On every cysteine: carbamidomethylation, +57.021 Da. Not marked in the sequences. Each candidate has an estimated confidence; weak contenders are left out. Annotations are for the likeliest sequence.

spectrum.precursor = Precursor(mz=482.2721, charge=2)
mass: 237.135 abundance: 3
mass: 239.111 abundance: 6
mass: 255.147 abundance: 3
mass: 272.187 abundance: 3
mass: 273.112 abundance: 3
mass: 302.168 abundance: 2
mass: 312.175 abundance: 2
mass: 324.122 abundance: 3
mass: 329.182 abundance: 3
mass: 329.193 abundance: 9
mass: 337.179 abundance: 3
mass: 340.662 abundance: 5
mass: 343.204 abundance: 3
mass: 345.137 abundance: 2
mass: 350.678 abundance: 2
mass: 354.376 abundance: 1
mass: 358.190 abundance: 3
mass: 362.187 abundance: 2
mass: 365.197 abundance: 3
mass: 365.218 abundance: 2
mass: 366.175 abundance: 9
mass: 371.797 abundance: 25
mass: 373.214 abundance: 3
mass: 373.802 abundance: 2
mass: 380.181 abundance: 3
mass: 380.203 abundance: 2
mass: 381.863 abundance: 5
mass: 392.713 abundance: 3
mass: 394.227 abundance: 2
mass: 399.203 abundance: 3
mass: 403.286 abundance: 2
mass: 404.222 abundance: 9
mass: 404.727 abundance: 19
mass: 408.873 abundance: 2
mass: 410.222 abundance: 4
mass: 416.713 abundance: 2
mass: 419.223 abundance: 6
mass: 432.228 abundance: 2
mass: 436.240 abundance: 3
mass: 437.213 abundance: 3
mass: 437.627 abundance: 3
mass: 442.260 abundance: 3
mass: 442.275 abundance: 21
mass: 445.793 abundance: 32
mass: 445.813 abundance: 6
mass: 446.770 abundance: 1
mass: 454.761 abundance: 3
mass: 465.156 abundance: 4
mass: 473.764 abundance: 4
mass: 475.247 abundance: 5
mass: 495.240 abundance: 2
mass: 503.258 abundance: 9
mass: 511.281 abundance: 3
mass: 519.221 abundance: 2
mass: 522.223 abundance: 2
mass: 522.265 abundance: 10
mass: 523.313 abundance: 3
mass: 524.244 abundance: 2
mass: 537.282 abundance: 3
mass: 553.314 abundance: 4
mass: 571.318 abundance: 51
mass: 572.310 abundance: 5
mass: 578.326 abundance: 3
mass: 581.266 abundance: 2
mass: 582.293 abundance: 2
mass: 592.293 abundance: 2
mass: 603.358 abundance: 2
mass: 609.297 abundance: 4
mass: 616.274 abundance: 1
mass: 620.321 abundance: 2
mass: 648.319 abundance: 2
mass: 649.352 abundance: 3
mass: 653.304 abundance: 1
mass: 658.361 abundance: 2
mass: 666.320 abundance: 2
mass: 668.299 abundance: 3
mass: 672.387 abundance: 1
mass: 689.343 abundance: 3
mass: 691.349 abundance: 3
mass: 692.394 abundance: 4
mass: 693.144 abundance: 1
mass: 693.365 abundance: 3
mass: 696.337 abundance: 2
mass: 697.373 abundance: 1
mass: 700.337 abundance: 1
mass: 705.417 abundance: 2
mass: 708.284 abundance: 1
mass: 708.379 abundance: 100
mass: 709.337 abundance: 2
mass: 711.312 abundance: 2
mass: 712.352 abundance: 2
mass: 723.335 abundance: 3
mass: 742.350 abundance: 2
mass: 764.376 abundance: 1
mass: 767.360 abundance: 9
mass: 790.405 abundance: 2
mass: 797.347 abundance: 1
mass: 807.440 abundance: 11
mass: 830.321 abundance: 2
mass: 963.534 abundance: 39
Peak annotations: 329.19: y3 +GPR, 442.28: y4 +I, 571.32: y5 +E, 708.38: y6 +H, 807.44: y7 +V, 404.22: y7^2, 522.27: b5, 255.15: y2-NH3, 553.31: y5-H2O, 691.35: y6-NH3, 790.41: y7-NH3, 473.76: precursor-NH3^2, 963.53: precursor, 366.18: internal VHE, 437.21: internal HEIG
Proposed peptide: GVVHEIGPR - near certain, 99%
Modified residues: none | Formula: C42H70N14O12 | Monoisotopic mass: 962.5298 Da | Mass error: -0.1 ppm | Cleavages seen: 5 of 8 | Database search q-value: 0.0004 | From protein: Small-conductance mechanosensitive channel (CCNA_03095, A0A0H3CBE1) | Species: Caulobacter vibrioides

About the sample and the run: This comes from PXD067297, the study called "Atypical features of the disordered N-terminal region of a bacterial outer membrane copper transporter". The origin of the sample is Caulobacter vibrioides NA1000. Protein digestion was performed with trypsin. Source instrument: timsTOF Pro.